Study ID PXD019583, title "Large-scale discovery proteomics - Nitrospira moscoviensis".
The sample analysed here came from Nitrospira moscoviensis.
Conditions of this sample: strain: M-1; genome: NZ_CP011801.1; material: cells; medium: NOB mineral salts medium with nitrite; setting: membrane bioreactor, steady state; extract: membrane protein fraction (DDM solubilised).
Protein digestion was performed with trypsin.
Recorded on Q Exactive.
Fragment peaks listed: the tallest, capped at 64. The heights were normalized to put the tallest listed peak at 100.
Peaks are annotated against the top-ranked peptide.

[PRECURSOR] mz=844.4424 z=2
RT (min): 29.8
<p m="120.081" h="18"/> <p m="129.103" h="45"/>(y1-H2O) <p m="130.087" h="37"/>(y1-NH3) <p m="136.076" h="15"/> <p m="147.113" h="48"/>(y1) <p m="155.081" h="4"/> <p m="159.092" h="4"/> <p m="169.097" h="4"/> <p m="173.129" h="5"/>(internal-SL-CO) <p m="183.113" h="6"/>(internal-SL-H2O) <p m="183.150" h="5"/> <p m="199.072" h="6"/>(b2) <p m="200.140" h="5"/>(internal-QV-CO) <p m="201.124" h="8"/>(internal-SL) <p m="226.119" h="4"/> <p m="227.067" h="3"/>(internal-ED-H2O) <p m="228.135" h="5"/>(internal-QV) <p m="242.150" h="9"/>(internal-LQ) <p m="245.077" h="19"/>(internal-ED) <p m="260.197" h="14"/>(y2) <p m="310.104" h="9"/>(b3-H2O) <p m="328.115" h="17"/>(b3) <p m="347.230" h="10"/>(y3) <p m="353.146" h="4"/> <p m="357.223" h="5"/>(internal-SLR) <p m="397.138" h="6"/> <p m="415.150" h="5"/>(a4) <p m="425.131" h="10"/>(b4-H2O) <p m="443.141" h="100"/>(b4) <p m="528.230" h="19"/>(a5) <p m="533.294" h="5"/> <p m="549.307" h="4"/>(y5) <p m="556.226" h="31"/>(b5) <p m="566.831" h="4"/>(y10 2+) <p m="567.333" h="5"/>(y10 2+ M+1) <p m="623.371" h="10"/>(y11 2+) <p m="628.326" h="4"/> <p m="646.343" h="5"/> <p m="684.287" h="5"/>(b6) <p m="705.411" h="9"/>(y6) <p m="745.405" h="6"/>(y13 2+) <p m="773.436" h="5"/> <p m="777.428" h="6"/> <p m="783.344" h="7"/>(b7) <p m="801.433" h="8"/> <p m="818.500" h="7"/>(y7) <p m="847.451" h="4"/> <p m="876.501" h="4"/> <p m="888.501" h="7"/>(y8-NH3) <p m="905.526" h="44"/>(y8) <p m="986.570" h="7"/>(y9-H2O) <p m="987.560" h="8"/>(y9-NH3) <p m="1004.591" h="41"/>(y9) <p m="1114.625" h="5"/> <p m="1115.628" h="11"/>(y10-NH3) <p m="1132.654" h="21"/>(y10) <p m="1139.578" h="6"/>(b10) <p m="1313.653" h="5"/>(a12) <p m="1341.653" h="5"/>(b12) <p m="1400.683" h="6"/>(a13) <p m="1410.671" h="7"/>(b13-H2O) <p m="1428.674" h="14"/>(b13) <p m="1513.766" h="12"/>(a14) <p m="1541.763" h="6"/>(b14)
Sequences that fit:
  (pyro)-QSEDLQVSLRMASIK - high
Chemical formula: C71H122N20O25S | Theoretical neutral mass: 1686.8611 Da | Precursor error: +5.4 ppm | Bonds covered: 12 of 14 | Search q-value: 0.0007 | Protein: Periplasmic heavy metal sensor (NITMOv2_3763, A0A0K2GH25) | Organism: Nitrospira moscoviensis | Measured neutral mass: 1686.870 Da | Residues the ladder does not order: Q1-S2, M11-A12